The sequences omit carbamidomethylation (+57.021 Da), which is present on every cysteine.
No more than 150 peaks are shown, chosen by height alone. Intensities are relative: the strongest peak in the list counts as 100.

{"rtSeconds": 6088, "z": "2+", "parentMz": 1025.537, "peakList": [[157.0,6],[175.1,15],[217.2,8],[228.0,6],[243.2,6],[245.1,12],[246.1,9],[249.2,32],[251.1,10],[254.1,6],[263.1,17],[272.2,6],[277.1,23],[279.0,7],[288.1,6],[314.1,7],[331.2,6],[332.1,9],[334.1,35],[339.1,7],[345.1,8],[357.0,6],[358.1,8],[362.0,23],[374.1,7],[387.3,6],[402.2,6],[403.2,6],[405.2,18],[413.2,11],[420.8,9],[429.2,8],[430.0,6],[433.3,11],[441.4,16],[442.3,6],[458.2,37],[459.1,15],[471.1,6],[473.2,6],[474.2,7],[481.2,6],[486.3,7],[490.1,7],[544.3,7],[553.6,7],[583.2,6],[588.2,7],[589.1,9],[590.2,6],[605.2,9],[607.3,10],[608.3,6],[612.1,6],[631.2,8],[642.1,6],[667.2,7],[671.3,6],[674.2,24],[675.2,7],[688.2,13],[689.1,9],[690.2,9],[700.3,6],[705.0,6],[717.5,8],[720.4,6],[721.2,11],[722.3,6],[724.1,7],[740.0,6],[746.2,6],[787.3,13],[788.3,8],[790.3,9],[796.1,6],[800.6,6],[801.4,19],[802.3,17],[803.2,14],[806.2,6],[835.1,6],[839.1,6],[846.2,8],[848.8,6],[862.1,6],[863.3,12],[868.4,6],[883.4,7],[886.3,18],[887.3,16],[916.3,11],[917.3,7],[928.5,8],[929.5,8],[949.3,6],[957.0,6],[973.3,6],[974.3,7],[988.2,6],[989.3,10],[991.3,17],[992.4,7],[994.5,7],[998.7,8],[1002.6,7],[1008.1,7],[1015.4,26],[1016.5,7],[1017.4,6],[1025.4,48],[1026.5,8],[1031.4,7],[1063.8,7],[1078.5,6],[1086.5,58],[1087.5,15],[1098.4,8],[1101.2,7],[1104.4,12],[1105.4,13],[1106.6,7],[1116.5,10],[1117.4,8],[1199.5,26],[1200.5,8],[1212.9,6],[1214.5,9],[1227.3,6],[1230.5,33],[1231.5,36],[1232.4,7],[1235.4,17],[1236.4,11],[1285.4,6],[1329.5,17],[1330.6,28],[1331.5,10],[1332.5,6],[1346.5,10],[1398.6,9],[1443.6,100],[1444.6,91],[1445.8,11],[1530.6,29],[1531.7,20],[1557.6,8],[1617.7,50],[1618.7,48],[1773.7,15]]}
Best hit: YLGVSSPFLAEVLSEPWR (firm)
Calculated mass: 2049.0571 Da | Share of listed intensity explained: 41% | Neutral mass: 2049.059 Da | Order not fixed by the main ion series: Y1-L2, S14-E15, P16-W17
Peak identities:
175.1 y1
458.2 y3
674.2 y5
787.3 y6
886.3 y7
1015.4 y8
1086.5 y9
1199.5 y10
1346.5 y11
1443.6 y12
1530.6 y13
1617.7 y14
1773.7 y16
277.1 b2
334.1 b3
607.3 b6
157.0 y1-H2O
868.4 y7-H2O
589.1 b6-H2O
249.2 a2
405.2 a4
459.1 y3+i
675.2 y5+i
788.3 y6+i
1087.5 y9+i
1200.5 y10+i
1444.6 y12+i
1531.7 y13+i
1618.7 y14+i

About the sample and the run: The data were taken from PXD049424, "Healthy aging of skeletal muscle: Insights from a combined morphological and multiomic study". The biological material was derived from Homo sapiens. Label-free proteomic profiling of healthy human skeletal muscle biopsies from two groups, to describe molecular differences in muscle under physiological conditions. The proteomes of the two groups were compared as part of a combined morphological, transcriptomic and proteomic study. Sample details: material: skeletal muscle biopsy; clinical group: healthy (no neuromuscular disorder); extract: whole tissue protein lysate, tryptic digest. Enzyme used for proteolysis: trypsin. The measurements used Orbitrap Fusion Lumos as the mass spectrometer and HCD for fragmentation. Fragment tolerance: 0.5 m/z.